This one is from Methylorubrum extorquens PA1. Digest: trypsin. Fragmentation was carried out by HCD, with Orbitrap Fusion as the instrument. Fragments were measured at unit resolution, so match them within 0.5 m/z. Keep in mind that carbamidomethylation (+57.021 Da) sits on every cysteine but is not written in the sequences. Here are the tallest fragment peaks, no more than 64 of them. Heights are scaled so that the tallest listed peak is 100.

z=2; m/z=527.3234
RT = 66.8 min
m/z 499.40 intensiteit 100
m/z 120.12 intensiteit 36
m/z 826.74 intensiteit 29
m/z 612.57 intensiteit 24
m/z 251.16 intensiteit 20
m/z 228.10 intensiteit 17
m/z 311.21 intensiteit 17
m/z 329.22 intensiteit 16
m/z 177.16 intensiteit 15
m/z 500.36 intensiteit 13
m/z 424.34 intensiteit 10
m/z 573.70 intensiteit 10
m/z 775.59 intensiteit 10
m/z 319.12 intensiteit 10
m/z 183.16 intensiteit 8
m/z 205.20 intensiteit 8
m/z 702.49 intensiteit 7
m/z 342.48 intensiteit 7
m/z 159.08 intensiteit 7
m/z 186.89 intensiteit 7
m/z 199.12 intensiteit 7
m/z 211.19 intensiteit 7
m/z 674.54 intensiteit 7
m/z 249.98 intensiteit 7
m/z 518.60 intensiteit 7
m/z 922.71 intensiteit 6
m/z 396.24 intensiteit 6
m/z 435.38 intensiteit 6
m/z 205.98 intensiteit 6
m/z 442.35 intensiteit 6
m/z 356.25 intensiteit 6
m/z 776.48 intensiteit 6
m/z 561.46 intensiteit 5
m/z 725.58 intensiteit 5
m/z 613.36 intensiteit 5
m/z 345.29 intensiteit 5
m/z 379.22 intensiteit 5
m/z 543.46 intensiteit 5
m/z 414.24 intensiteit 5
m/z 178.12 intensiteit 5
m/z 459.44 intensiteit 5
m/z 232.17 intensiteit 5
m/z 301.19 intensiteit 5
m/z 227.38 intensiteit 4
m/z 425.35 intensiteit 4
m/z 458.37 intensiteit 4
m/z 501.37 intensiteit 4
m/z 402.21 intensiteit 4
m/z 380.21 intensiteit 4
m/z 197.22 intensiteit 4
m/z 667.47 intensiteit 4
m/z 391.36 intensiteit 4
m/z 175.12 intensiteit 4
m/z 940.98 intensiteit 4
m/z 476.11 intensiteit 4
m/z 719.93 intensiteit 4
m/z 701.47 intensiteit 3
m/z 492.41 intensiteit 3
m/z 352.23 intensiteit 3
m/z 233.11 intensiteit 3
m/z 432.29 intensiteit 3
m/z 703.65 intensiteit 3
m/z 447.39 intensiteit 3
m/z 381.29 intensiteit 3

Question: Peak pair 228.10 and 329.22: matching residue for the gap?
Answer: Subtraction gives 101.12, which matches the residue mass of threonine (T) (101.05).

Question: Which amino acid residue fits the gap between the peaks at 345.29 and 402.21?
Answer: Taking the difference yields 56.92, in agreement with glycine (G), residue mass 57.02.

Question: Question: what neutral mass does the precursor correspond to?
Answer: Subtract 1.00728 from the m/z and multiply the result by 2: 1052.632 Da.

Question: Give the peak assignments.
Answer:
| m/z | ion |
|---|---|
| 175.12 | y1 |
| 211.19 | b2-NH3 |
| 228.10 | b2 |
| 232.17 | y2 |
| 301.19 | a3 |
| 311.21 | b3-H2O |
| 329.22 | b3 |
| 345.29 | y3 |
| 402.21 | y4 |
| 424.34 | b4-H2O |
| 442.35 | b4 |
| 499.40 | y5 |
| 500.36 | y5 M+1 |
| 612.57 | y6 |
| 725.58 | y7 |
| 826.74 | y8 |
| 922.71 | y9-H2O |

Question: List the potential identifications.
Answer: LNTLLPGLGR (prob. 0.99)

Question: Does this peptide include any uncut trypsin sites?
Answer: No site was missed.